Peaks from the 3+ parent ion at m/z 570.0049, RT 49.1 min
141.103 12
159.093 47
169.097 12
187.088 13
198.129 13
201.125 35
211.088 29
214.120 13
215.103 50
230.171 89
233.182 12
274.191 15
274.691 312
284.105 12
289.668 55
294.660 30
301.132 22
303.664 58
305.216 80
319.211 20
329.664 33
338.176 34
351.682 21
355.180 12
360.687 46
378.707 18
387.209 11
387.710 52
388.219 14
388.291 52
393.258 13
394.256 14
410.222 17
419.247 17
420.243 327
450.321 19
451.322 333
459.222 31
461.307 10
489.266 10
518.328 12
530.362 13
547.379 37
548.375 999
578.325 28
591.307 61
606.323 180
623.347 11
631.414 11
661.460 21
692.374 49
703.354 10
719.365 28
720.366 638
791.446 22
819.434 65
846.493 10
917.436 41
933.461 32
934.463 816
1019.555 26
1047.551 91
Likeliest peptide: (tmtpro)-DWNVDLIPK(tmtpro) [0.99]
Modifications: a TMTpro tag on the N-terminus and a TMTpro tag on K9; Calculated mass: 1706.9853 Da; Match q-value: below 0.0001; Precursor neutral mass: 1706.993 Da; Residues whose order the peaks leave open: none
Peak annotations: [(159.093, "immonium W"), (214.120, "int(NV)"), (215.103, "int(VD)"), (274.691, "y2++"), (301.132, "int(WN)"), (305.216, "intact tag"), (420.243, "b1"), (451.322, "y1"), (530.362, "y2-H2O"), (548.375, "y2"), (578.325, "a2"), (606.323, "b2"), (661.460, "y3"), (692.374, "a3"), (720.366, "b3"), (791.446, "a4"), (819.434, "b4"), (917.436, "b5-NH3"), (934.463, "b5"), (1019.555, "a6"), (1047.551, "b6")]

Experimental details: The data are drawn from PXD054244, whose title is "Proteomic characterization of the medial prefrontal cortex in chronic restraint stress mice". This sample is of Mus musculus origin. Medial prefrontal cortex lysed in SDS buffer with protease inhibitors, reduced with DTT, alkylated with iodoacetamide, acetone precipitated, digested, TMT labelled; LC-MS/MS on Orbitrap Fusion Lumos. Experimental condition: material: medial prefrontal cortex. Proteolysis was carried out with trypsin. The measurements were made on Orbitrap Fusion Lumos.